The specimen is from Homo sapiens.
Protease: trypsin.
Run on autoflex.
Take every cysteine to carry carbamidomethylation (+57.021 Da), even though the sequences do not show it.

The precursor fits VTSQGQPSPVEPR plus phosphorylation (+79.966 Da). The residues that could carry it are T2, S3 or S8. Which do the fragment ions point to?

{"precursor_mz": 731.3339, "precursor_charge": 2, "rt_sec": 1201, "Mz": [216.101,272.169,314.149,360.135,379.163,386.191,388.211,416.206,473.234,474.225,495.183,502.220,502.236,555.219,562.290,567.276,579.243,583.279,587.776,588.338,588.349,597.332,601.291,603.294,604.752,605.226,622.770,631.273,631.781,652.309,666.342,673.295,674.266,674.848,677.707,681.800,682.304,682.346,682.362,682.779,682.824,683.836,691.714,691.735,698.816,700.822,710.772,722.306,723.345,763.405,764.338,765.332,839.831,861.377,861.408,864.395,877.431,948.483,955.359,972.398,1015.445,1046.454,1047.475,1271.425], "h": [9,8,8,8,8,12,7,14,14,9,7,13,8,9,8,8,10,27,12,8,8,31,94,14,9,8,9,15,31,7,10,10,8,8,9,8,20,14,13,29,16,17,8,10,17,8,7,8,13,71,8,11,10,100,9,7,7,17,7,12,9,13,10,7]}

The modification resides on S8; written in full, VTSQGQPS(ph)PVEPR. When tested against b4 at 416.206, b6 at 601.291 and y7 at 861.377, the placement at S8 holds and the placement at S3 does not. Fits S8, not T2: b6 at 601.291, y11^2+ at 631.273 and y7 at 861.377.

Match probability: 99%
Identified fragments: 272.169 = y2, 416.206 = b4, 473.234 = b5, 579.243 = y10-NH3^2+, 583.279 = b6-H2O, 597.332 = y5, 601.291 = b6, 622.770 = y11-NH3^2+, 631.273 = y11^2+, 666.342 = y6-H3PO4, 673.295 = y12-NH3^2+, 681.800 = y12^2+, 682.346 = parent-H3PO4^2+, 763.405 = y7-H3PO4, 764.338 = y6, 861.377 = y7, 948.483 = y9-H3PO4, 972.398 = y8-NH3, 1046.454 = y9